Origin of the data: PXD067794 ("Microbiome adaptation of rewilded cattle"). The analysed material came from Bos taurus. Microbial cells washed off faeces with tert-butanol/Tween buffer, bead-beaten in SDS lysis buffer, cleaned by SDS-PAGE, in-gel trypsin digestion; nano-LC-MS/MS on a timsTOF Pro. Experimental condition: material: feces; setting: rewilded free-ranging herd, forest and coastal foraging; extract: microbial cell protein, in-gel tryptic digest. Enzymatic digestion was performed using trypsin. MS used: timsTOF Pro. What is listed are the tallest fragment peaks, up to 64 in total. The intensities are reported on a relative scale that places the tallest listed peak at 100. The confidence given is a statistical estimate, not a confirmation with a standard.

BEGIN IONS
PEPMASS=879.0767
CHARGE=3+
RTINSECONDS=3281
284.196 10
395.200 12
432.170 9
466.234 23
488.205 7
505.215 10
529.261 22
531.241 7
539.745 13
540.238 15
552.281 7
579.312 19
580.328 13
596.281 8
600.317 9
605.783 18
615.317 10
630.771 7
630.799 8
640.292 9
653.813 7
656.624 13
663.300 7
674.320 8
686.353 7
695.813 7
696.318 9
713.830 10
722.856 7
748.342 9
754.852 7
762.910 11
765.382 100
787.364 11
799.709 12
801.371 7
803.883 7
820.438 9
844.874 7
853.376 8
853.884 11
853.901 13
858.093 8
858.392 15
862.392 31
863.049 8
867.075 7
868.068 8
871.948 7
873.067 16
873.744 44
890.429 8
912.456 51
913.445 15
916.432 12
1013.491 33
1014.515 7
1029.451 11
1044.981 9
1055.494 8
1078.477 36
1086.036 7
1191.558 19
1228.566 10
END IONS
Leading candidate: TGIEQGSNAGYLSESQTFGELAM(+15.99)TK (99%)
Mods: oxidation on M23; Calculated mass: 2634.2119 Da; Bond coverage: 12 of 24; Neutral mass: 2634.208 Da; Residues the ladder does not order: T1-Q5, G6-N8, G10-Y11, S13-E14, S15-Q16, G19-E20, M23-K25
Identified fragments:
765.382	y7
912.456	y8
1078.477	b11
1013.491	y9
466.234	y4
529.261	b5
579.312	y5
1191.558	b12
605.783	y11-H2O(2+)
873.067	p-H2O(3+)
858.392	b9
395.200	y3
916.432	y17-NH3(2+)
787.364	b8
713.830	y13-H2O(2+)
1228.566	y11
1044.981	y20-H2O(2+)
432.170	internal-SESQ
748.342	y7-NH3